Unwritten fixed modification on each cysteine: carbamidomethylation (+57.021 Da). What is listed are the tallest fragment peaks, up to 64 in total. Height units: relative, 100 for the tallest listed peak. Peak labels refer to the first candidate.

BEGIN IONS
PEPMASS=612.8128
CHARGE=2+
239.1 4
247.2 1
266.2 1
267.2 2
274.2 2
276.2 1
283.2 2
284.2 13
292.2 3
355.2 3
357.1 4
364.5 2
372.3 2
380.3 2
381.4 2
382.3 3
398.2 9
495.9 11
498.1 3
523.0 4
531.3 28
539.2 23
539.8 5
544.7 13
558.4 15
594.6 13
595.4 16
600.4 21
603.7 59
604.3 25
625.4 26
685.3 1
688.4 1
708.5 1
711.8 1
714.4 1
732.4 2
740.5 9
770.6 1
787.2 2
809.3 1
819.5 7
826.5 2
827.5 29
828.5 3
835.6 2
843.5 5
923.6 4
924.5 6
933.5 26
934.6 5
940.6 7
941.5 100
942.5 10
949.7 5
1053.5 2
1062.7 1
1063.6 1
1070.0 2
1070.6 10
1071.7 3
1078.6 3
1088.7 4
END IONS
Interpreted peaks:
- 284.2: b2
- 380.3: b3-H2O
- 382.3: y3
- 398.2: b3
- 600.4: b5
- 603.7: precursor-H2O^2
- 625.4: y5
- 714.4: b6
- 740.5: y6
- 826.5: b7-NH3
- 827.5: y7
- 828.5: y7 iso1
- 843.5: b7
- 923.6: y8-H2O
- 924.5: y8-NH3
- 941.5: y8
- 942.5: y8 iso1
- 1070.6: b9
- 1071.7: b9 iso1
Suggested sequence: FK[Label:13C(6)15N(2)]NSDNEQVK[Label:13C(6)15N(2)] [almost certain]
Chemical formula: C39[13C]12H81N11[15N]4O19
Theoretical neutral mass: 1223.6117 Da
Explained intensity: 55%
Organism: Staphylococcus aureus
Precursor neutral mass: 1223.611 Da
Order taken from the database: F1-K2, Q8-V9

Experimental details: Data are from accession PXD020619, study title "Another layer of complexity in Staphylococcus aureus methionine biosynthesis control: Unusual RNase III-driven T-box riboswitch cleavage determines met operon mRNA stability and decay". Species of origin: Staphylococcus aureus subsp. aureus str. Newman. Recorded for this sample: strain: Newman; material: cells; medium: chemically defined medium without methionine; treatment: methionine addition after methionine deprivation; dose: 10 mM methionine. enzyme=trypsin. Expect fragment mass errors of up to 0.5 m/z.